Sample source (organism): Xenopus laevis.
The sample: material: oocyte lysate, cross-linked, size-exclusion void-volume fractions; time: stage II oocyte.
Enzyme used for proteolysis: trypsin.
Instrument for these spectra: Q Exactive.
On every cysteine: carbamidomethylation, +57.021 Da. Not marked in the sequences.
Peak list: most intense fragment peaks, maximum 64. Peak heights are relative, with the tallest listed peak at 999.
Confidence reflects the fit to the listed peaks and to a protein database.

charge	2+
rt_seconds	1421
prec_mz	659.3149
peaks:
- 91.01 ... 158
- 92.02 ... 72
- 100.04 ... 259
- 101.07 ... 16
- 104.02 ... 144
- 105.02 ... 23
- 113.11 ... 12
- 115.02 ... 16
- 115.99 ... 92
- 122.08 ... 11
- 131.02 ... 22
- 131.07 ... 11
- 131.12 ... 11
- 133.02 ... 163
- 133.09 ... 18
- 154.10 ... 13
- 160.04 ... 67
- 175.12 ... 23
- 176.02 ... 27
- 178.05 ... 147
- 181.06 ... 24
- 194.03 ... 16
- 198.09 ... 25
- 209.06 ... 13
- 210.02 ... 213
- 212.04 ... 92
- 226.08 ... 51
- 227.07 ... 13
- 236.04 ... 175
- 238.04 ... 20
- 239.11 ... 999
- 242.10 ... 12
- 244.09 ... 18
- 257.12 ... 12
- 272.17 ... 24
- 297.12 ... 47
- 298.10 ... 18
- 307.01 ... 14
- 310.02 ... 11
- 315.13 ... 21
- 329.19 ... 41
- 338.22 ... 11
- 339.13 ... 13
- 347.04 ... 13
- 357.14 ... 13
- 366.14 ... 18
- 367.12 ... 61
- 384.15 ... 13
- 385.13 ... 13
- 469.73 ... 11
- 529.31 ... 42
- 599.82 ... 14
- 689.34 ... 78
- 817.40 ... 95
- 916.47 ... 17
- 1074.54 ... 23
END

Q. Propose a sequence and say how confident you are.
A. QDASVQCSLGPR, probability 99%

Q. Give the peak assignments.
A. 101.07 is a1, 175.12 is y1, 226.08 is b2-H2O, 227.07 is b2-NH3, 244.09 is b2, 272.17 is y2, 297.12 is b3-H2O, 298.10 is b3-NH3, 315.13 is b3, 329.19 is y3, 384.15 is b4-H2O, 385.13 is b4-NH3, 529.31 is y5, 689.34 is y6, 817.40 is y7, 916.47 is y8, 1074.54 is y10